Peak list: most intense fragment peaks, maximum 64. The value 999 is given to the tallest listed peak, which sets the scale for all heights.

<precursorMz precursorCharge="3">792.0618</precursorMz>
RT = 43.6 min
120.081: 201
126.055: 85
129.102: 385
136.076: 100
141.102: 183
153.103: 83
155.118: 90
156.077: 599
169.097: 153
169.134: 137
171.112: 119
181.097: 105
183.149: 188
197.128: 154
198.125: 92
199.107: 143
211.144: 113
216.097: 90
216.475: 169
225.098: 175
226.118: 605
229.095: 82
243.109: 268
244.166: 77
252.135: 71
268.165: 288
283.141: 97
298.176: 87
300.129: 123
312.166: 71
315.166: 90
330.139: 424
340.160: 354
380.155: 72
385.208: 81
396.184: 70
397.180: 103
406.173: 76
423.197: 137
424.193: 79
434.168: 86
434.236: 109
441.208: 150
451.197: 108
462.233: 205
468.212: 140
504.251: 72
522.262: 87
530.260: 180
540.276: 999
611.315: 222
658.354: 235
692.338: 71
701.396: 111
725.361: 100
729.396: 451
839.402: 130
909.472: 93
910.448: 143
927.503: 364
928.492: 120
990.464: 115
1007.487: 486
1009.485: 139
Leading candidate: KADFPVAPTPQNTPANNAPISSH (almost certain)
Mods: none | Explained intensity: 78% | Cleavages seen: 14 of 22 | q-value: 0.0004 | Precursor neutral mass: 2373.164 Da | Specificity: one end was not made by the enzyme | Stretches of unproven order: K1-D3, P5-V6, P8-T9, P10-T13, P19-I20
Assigned peaks: 540.276 y_5, 226.118 PQ internal, 156.077 y_1, 1007.487 y_10, 729.396 b_7, 330.139 y_3, 927.503 b_9, 340.160 PQN internal, 268.165 PVA internal, 243.109 y_2, 658.354 b_6, 611.315 y_6, 462.233 b_4, 120.081 imm. F, 183.149 PI-CO internal, 141.102 AP-CO internal, 225.098 y_2-H2O, 197.128 PV internal, 169.097 AP internal, 441.208 TPQN internal, 910.448 y_9, 199.107 PT internal, 169.134 PV-CO internal, 839.402 y_8, 300.129 ANN internal, 171.112 VA internal, 990.464 y_10-NH3, 211.144 PI internal, 701.396 a_7, 181.097 PT-H2O internal, 397.180 PANN internal, 725.361 y_7, 283.141 PAN internal, 909.472 b_9-H2O, 198.125 PQ-CO internal, 216.097 NT internal, 315.166 b_3, 298.176 PIS internal, 522.262 y_5-H2O, 229.095 NN internal, 385.208 PISS internal, 504.251 y_10(2+)

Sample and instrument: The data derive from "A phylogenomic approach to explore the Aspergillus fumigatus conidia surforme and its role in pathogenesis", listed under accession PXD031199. Conditions of this sample: material: conidial surface peptides (trypsin shaving); medium: potato dextrose agar. The enzyme used for digestion was trypsin. For these measurements the instrument was Q Exactive HF.